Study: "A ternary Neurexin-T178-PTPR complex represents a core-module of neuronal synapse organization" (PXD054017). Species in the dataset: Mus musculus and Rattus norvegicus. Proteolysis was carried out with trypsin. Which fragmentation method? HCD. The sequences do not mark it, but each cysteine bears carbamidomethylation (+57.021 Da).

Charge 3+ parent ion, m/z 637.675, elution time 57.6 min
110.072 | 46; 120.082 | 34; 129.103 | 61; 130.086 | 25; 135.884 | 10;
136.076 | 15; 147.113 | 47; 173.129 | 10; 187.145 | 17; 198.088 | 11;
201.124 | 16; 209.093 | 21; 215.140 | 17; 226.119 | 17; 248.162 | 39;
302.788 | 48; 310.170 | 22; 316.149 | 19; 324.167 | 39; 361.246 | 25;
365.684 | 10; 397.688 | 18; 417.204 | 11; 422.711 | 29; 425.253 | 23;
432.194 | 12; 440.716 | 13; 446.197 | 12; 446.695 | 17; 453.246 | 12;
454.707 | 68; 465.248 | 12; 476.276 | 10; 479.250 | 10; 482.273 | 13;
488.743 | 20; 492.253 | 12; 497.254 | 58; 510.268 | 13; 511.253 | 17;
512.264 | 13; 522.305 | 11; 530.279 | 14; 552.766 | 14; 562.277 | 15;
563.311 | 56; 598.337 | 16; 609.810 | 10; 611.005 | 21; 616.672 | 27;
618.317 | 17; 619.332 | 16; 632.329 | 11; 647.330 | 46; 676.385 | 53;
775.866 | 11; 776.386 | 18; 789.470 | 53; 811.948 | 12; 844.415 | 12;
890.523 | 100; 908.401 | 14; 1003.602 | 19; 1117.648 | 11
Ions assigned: 147.11 [y1 +K], 248.16 [y2 +T], 361.25 [y3 +I], 476.28 [y4 +D], 563.31 [y5 +S], 676.39 [y6 +L], 789.47 [y7 +L], 890.52 [y8 +T], 1003.60 [y9 +I], 1117.65 [y10 +N], 226.12 [b2 +KN[Ammonia-loss]], 453.25 [b5 +GGL], 510.27 [b6 +G], 647.33 [b7 +H], 324.17 [b7++], 397.69 [b8++ +M[Oxidation]], 908.40 [b9 +N], 454.71 [b9++], 511.25 [b10++ +I], 618.32 [b12++ +TL], 129.10 [y1-H2O], 130.09 [y1-NH3], 209.09 [b2-NH3], 492.25 [b6-H2O], 446.20 [b9-NH3++], 552.77 [b11-H2O++], 609.81 [b12-NH3++], 425.25 [a5], 482.27 [a6], 619.33 [a7], 173.13 [internal LS-CO], 187.15 [internal IT-CO], 201.12 [internal LS], 215.14 [internal IT], 316.15 [internal LSD], 110.07 [H immonium]
Proposed peptide: KN[Ammonia-loss]GGLGHM[Oxidation]NITLLSDITK [0.35] / KN[Ammonia-loss]GGLGHM[Oxidation]NITLLSDLTK [0.35]
Neutral mass: 1910.003 Da